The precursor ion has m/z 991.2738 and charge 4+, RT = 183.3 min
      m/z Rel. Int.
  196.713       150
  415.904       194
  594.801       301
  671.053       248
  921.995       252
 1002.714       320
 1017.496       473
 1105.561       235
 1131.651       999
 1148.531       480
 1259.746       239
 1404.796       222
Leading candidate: QAGLDEHQLLTLASIVEAETPLDEEKPVIASVYLNR
How sure: 0.60
Measured neutral mass: 3961.066 Da
Annotation: {"1131.65": "y_10", "1259.75": "y_11", "922.00": "y_16²⁺", "1105.56": "b_10", "594.80": "b_11-H2O²⁺"}

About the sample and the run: The sample was sourced from Chlorobaculum tepidum TLS. Sample conditions: material: whole cell lysate; time: 20 hours post incubation. The protease used was trypsin. Acquired with HCD fragmentation.